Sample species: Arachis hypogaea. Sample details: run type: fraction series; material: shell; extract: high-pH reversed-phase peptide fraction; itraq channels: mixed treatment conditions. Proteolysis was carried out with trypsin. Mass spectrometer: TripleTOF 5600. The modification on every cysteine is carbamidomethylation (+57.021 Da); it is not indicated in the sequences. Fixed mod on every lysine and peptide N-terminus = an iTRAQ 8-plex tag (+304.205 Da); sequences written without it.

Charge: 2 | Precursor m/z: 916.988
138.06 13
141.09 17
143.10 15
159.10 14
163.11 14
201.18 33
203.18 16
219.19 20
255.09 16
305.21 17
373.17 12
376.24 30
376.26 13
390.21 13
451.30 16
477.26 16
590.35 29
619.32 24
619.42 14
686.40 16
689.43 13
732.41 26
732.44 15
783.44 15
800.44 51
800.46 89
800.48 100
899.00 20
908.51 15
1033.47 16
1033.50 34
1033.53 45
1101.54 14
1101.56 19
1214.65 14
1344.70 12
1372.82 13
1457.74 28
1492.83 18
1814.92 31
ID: ANELGEDPISLSQR (0.90)
Backbone bonds with an ion: 5 of 13
Protein match: cysteine--tRNA ligase (Ahy_B08g089319, A0A444XXR1)
Location: 154-167
Order not shown by the fragments: N2-E3, G5-D7, P8-L11, S12-R14
Fragment ions: tag ion (305.21); b1 (376.24); y3 (390.21); b3 (619.32); b4 (732.41); y7-NH3 (783.44); y7 (800.46); b7 (1033.50); y10 (1101.56); y11 (1214.65); y13 (1457.74)